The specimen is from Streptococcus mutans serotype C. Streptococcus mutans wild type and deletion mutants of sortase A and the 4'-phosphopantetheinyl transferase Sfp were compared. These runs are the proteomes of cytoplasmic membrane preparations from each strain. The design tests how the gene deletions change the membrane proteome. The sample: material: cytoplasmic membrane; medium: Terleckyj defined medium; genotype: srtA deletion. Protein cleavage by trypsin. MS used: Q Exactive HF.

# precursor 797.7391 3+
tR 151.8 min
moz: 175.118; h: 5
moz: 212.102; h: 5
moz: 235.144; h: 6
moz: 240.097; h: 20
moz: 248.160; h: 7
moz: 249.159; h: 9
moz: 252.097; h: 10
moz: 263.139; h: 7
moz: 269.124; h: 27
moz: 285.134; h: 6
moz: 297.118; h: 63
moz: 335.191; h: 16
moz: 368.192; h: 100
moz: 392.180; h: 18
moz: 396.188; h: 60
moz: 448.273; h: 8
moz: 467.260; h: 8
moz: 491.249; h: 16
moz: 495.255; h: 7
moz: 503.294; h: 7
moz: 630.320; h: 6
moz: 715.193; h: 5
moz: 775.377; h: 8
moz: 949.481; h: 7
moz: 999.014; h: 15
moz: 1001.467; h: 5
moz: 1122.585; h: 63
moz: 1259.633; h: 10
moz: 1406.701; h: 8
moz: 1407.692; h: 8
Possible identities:
  [Gln->pyro-Glu]-QGAGVVYLDVFHPDIMAFLSTK (prob. 90%)
Modified residues: cyclisation to pyroglutamate on the N-terminus; Formula: C112H167N25O31S; Calculated mass: 2390.1981 Da; Matched intensity: 85%; Backbone bonds with an ion: 10 of 21; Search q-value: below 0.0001; From protein: Ribonucleoside-diphosphate reductase (nrdE, A0AAX1K5T3); Residues: 246-267; Organism: Streptococcus mutans; Order not shown by the fragments: Q1-A3, Y7-V10, P13-F18, T21-K22
Ion assignments:
y2: 248.160
y3: 335.191
y4: 448.273
y10: 1122.585
y11: 1259.633
y11++: 630.320
y12: 1406.701
b3: 240.097
b4: 297.118
b5: 396.188
b6: 495.255
a3: 212.102
a4: 269.124
a5: 368.192
a6: 467.260
int(VY-CO): 235.144
int(VY): 263.139
int(FH): 285.134
int(YLD): 392.180
int(VYLD): 491.249